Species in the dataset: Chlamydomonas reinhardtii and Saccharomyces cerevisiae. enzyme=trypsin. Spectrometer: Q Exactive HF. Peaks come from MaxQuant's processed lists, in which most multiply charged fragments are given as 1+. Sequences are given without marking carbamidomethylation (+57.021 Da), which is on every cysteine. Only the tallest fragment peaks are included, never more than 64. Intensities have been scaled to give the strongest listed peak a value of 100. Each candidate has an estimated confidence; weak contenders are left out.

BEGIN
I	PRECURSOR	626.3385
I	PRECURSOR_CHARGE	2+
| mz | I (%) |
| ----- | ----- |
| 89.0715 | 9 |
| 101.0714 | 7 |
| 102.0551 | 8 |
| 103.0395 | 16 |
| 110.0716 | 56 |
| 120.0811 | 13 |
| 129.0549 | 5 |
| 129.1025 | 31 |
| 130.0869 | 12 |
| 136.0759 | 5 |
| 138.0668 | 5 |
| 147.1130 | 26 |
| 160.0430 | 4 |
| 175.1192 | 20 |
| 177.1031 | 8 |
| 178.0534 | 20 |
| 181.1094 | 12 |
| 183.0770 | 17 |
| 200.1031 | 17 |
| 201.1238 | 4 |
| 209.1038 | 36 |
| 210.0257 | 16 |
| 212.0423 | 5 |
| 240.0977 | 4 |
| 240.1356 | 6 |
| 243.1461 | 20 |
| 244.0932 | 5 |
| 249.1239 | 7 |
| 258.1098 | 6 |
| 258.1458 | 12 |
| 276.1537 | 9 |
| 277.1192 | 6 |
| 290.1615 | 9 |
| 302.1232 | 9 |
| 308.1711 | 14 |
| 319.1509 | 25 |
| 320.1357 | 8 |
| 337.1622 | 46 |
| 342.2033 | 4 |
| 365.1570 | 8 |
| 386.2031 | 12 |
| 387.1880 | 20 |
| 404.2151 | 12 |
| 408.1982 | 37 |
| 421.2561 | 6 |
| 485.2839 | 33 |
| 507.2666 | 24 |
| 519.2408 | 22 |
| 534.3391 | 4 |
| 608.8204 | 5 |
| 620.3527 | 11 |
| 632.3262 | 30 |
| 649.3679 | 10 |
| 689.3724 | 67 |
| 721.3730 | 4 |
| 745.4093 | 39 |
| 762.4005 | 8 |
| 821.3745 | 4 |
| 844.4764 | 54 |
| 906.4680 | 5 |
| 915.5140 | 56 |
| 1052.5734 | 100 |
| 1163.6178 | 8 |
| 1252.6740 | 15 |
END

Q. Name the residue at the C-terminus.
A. It is lysine (K).

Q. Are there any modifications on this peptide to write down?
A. No reportable modification.

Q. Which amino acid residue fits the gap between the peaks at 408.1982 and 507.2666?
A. The peaks are 99.0684 apart, matching valine (V) with residue mass 99.0684.

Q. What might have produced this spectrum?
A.
#1 AQHAVILDQEK | confident

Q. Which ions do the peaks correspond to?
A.
Q immonium: 101.0714
E immonium: 102.0551
H immonium: 110.0716
y1-H2O: 129.1025
y1-NH3: 130.0869
y1: 147.1130
internal HA-CO: 181.1094
b2-NH3: 183.0770
b2: 200.1031
internal HA: 209.1038
internal QE-H2O: 240.0977
internal DQ: 244.0932
internal QE: 258.1098
y2-H2O: 258.1458
y2: 276.1537
internal HAV: 308.1711
b3-H2O: 319.1509
b3-NH3: 320.1357
b3: 337.1622
internal ILD: 342.2033
y3-H2O: 386.2031
y3-NH3: 387.1880
y3: 404.2151
b4: 408.1982
internal HAVI: 421.2561
b5: 507.2666
y4: 519.2408
b6: 620.3527
y5: 632.3262
y6: 745.4093
y7: 844.4764
y8: 915.5140
y9: 1052.5734

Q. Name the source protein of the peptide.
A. Small ribosomal subunit protein eS25A (RPS25A, Q3E792, Saccharomyces cerevisiae), residues 36 to 46 (other genes whose proteins hold it: 1).

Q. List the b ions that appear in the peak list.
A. b2, b3, b4, b5 and b6.

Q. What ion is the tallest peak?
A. The signal at m/z 1052.5734 is annotated y9: the last 9 residues (HAVILDQEK), charge 1+.